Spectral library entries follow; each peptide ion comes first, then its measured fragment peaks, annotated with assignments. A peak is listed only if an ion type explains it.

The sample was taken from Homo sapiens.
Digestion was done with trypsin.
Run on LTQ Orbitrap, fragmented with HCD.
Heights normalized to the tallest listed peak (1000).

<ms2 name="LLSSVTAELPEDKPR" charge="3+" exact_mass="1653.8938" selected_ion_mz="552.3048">
<mz>175.120 199.182 227.177 302.137 314.209 341.184 371.200 400.270 401.244 515.294 578.308 671.351 714.874 741.393 854.476 983.515 1054.557 1155.606</mz>
<ab>507 739 216 87 183 111 165 219 77 165 128 108 436 1000 275 195 205 197</ab>
<assignment>"y(1)" "a(2)" "b(2)" "internal TAE" "b(3)" "internal DKP" "y(6)^2" "y(3)" "b(4)" "y(4)" "y(10)^2" "y(12)^2" "y(13)^2" "y(6)" "y(7)" "y(8)" "y(9)" "y(10)"</assignment>
</ms2>
Chance of being right: 99%

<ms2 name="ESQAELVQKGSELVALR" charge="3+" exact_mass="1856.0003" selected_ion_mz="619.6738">
<mz>175.121 314.174 327.131 359.242 398.168 486.805 571.393 656.901 721.427 721.924 756.946 757.445 844.492 972.578</mz>
<ab>290 264 537 461 322 280 292 746 566 653 628 1000 571 390</ab>
<assignment>"y(1)" "internal AEL" "b(3)-H2O" "y(3)" "b(4)-H2O" "y(9)^2" "y(5)" "y(12)^2" "y(13)^2" "y(13)^2 isotope" "y(14)^2" "y(14)^2 isotope" "y(8)" "y(9)"</assignment>
</ms2>
Chance of being right: 99%

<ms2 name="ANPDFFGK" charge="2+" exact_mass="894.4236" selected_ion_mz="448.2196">
<mz>120.081 129.103 130.087 147.113 158.094 169.062 186.088 187.111 204.136 255.146 351.204 355.681 498.273 613.301 710.356</mz>
<ab>376 345 186 204 184 602 489 162 355 579 443 733 628 664 1000</ab>
<assignment>"F immonium" "y(1)-H2O" "y(1)-NH3" "y(1)" "a(2)" "b(2)-NH3" "b(2)" "y(2)-NH3" "y(2)" "a(3)" "y(3)" "y(6)^2" "y(4)" "y(5)" "y(6)"</assignment>
</ms2>
Chance of being right: 99%